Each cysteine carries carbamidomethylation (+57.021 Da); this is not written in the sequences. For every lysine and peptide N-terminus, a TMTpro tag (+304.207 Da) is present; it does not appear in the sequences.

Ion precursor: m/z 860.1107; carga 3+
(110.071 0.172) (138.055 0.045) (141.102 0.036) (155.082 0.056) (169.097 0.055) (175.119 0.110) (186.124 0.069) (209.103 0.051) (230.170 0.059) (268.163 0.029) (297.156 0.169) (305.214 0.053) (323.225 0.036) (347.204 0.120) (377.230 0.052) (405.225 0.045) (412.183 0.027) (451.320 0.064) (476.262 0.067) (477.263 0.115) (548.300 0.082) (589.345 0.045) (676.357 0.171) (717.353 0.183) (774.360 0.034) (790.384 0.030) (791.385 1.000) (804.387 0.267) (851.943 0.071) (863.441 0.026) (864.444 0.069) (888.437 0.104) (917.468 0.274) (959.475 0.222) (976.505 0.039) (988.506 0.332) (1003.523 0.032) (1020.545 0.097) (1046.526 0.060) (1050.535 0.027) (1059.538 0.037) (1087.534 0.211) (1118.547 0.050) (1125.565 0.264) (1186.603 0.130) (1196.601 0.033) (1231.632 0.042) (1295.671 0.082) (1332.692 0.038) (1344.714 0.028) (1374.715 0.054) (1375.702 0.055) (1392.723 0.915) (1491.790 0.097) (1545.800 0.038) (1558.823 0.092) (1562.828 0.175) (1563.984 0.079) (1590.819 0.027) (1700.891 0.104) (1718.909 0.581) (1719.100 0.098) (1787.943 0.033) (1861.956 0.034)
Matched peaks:
110.071: imm. H
141.102: int. PA-CO
155.082: int. PG
169.097: int. PA
175.119: y1
209.103: int. HA
268.163: int. PGL
297.156: int. PAQ
305.214: tag ion
347.204: y3
405.225: int. PGLH
412.183: int. AQDP
476.262: int. PGLHA
477.263: b2
548.300: b3
589.345: int. PGLHAL
676.357: b4
717.353: y7
774.360: b5-NH3
791.385: b5
804.387: y8
888.437: b6
917.468: y9
959.475: b7
988.506: y10
1050.535: b19-NH3 2+
1059.538: a8
1087.534: b8
1125.565: y11
1186.603: b9
1295.671: y13
1374.715: y14-H2O
1375.702: y14-NH3
1392.723: y14
1491.790: y15
1562.828: a13
1590.819: b13
1787.943: y18
Peptide: GDAQDPAQVPGLHALSPASDATR [99%]
PTMs: only the fixed ones | Elemental formula: C103[13C]7H177N31[15N]2O38 | Theoretical neutral mass: 2577.3108 Da | Mass error: -0.2 ppm | Backbone bonds with an ion: 16 of 22 | Protein match: Growth factor receptor-bound protein 14 (Grb14, O88900) | Location: 34-56 | Order taken from the database: G1-D2, G11-L12, P17-D20, A21-T22

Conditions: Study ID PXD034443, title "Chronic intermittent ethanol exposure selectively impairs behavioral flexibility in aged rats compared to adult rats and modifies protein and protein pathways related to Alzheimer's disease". Sample species: Rattus norvegicus. Experimental condition: material: hippocampus; time: young adult (8 weeks old at start); tmt mix: ethanol gavage and water gavage rats; fraction: 17. The digest was prepared with trypsin. Data acquired on Q Exactive HF.